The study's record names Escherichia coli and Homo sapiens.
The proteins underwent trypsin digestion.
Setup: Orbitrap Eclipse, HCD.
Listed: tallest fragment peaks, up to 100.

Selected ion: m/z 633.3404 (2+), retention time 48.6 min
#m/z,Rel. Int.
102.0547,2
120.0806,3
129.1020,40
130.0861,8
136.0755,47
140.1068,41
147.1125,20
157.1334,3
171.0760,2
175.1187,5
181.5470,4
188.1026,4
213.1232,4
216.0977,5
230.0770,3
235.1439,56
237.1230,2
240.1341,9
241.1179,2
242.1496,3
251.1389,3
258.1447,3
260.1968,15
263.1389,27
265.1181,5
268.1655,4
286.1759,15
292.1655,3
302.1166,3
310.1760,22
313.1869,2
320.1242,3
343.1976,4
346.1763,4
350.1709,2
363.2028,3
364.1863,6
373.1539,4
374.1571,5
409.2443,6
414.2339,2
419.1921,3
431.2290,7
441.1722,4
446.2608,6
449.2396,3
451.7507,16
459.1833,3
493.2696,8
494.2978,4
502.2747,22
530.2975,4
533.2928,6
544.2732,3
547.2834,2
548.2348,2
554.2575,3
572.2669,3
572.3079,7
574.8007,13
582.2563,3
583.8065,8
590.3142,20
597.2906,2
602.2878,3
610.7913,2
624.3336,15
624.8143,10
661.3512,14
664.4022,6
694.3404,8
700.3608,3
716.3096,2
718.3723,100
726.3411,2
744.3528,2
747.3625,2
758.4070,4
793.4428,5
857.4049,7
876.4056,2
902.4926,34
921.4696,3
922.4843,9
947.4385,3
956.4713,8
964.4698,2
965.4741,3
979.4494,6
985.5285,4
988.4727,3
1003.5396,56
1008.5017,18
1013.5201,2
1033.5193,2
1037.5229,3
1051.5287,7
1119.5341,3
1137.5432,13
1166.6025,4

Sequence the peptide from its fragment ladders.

Precursor m/z 633.3404 at 2+ works out to 1264.666 Da neutral mass.

y ladder (C-terminus first), start = water + proton (19.018):
y1 147.1125: +128.0947 = K
y2 260.1968: +113.0843 = L/I
y(n) 446.2608: +186.0640 = a mass that would fit W, or A + D, or E + G
y(n) 533.2928: +87.0320 = S
y(n) 590.3142: +57.0214 = G
y(n) 661.3512: +71.0370 = A
y(n) 718.3723: +57.0211 = G
y(n) 902.4926: +184.1203 = a mass that would fit A + L/I
y(n) 1003.5396: +101.0470 = T
y(n) 1166.6025: +163.0629 = Y
Last y -> MH+ (whole peptide): 99.07 = V

In the b series, reading runs from the N-terminus and begins at a proton (1.007):
b2 263.1389: +262.1316 = a mass that would fit V + Y
b3 364.1863: +101.0474 = T

Together the steps give VYT{184.1203}GAGS{186.0640}LK, with each open stretch written as its mass. Mass does not tell L from I, so L stands for either.

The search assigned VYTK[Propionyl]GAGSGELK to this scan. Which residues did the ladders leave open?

K[Propionyl] weighs 184.121, for the gap of 184.1203.
GE weighs 186.064, for the gap of 186.0640.
Peptide mass: 1264.666 Da (calculated).

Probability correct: 0.90
Fragment ions: y8 at 718.37, a2 at 235.14, y10 at 1003.54, imm(Y) at 136.08, y1-H2O at 129.10, y9 at 902.49, b2 at 263.14, y10^2+ at 502.27, y6 at 590.31, y1 at 147.11, y9^2+ at 451.75, internal TK[Propionyl] at 286.18, p-H2O^2+ at 624.33, y2 at 260.20, y7 at 661.35, y11-H2O^2+ at 574.80, y11^2+ at 583.81, y10-H2O^2+ at 493.27, y1-NH3 at 130.09, y6-H2O at 572.31, internal YTK[Propionyl]-H2O at 431.23, b3 at 364.19, y4 at 446.26, y5 at 533.29, internal YT at 265.12, internal AGS at 216.10, internal TK[Propionyl]G at 343.20, y11 at 1166.60, internal TK[Propionyl]-H2O at 268.17, y10-H2O at 985.53, b4-H2O at 530.30, b3-H2O at 346.18, internal K[Propionyl]G at 242.15, internal YTK[Propionyl] at 449.24, b10-H2O at 988.47, y8-H2O at 700.36, internal YT-CO at 237.12, internal K[Propionyl]GA at 313.19, imm(E) at 102.05, internal TK[Propionyl]GA at 414.23